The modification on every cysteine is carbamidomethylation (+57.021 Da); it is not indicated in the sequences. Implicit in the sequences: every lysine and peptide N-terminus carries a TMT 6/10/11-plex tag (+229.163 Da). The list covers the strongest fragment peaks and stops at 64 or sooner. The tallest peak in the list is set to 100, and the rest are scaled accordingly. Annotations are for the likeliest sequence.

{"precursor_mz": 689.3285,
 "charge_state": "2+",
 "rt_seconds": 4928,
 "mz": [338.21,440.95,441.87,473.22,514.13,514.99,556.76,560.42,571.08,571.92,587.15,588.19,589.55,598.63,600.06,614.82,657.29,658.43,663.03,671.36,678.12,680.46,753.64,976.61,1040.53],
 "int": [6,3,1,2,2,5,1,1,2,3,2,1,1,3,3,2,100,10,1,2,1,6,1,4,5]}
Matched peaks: 338.21 = y2; 1040.53 = b6; 680.46 = p-H2O^2+
Proposed peptide: M(ox)CNFLEYR
Match confidence: tentative

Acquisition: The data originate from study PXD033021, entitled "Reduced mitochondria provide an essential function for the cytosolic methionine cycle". Biological source: Paratrimastix pyriformis. Sample conditions: material: cells; tmt channels: differential centrifugation subcellular fractions (LOPIT). The protease used was trypsin. Which instrument and fragmentation? Orbitrap Fusion and CID. Fragment m/z values are accurate only to about 0.5.